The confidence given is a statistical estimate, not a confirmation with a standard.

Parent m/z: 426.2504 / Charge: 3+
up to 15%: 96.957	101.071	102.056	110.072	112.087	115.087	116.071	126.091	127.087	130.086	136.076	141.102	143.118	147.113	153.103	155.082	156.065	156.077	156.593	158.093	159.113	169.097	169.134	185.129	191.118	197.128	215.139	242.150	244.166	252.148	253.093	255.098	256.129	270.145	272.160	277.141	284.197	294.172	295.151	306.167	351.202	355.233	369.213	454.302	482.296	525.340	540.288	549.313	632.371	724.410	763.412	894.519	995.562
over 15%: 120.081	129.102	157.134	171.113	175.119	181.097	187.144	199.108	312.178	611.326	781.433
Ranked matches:
1) LAPTIGIAIDHR (99%)
Molecular formula: C57H97N17O16; Precursor error: -0.4 ppm; Matched intensity: 73%; Bond coverage: 9 of 11; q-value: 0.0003; Residues whose order the peaks leave open: L1-A2, I9-D10
Fragment matches:
110.072: immonium H
112.087: immonium R-NH3
141.102: int AP-CO
143.118: int IG-CO
156.593: y2 2+
157.134: a2
158.093: y1-NH3
169.097: int AP
171.113: int IG
175.119: y1
181.097: int PT-H2O
185.129: b2
187.144: int TI-CO
197.128: int TI-H2O
199.108: int PT
215.139: int TI
242.150: int GIA
253.093: int DH
270.145: int APT
272.160: int TIG
284.197: int IGI
295.151: y2-NH3
306.167: y5 2+
312.178: y2
355.233: int IGIA
369.213: int PTIG
482.296: int PTIGI
540.288: y4
611.326: y5
724.410: y6
781.433: y7
894.519: y8
995.562: y9

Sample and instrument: enzyme=trypsin. Fragmentation: HCD.